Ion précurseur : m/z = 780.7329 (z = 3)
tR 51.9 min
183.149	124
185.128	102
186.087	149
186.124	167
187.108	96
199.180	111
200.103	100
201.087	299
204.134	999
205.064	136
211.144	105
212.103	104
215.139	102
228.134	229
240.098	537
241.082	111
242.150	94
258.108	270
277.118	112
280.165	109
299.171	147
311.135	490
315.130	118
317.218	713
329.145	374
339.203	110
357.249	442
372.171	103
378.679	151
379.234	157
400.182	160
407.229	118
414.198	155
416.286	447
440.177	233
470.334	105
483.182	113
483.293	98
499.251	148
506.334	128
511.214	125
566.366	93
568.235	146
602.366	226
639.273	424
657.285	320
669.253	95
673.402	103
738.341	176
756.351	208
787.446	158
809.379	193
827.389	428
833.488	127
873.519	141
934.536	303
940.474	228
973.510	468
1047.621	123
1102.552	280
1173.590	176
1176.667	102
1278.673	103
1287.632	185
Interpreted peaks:
185.13: internal-AL
186.09: internal-NA
186.12: y2-H2O
187.11: y2-NH3
200.10: internal-QA
201.09: internal-AE
204.13: y2
228.13: internal-LN
240.10: b2-H2O
241.08: b2-NH3
242.15: internal-AVA
258.11: b2
299.17: internal-QAV
311.14: b3-H2O
315.13: internal-NAE
317.22: y3
329.15: b3
400.18: internal-AEQA
416.29: y4
440.18: b4-H2O
568.24: b5-H2O
602.37: y5
639.27: b6-H2O
657.29: b6
673.40: y6
738.34: b7-H2O
756.35: b7
787.45: y7
809.38: b8-H2O
827.39: b8
940.47: b9
973.51: y9
1102.55: y10
1173.59: y11
1287.63: y12
Leading candidate: EQAEQAVALLNAEGENAWVIGK - 99%
PTMs: none
Calculated monoisotopic mass: 2339.1757 Da
Explained intensity: 71%
Bonds covered: 16 of 21
From protein: Phosphoribosylformylglycinamidine cyclo-ligase (purM, B6EJU3)
Position in protein: 311-332
Neutral mass: 2339.177 Da
Order not shown by the fragments: E1-Q2, E4-A6, G14-E15, G21-K22

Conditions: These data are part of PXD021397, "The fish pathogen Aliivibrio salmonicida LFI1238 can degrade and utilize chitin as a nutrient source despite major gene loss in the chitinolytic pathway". Species sampled: Aliivibrio salmonicida LFI1238. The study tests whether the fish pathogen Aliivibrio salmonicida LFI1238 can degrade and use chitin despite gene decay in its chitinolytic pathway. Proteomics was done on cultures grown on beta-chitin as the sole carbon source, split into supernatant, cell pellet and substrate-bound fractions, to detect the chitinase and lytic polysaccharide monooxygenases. Experimental condition: strain: LFI1238; medium: minimal medium with 1% beta-chitin as sole carbon source; time: mid-exponential phase. Proteins were cut into peptides with trypsin. The mass spectrometer used was Q Exactive, with HCD as the fragmentation method.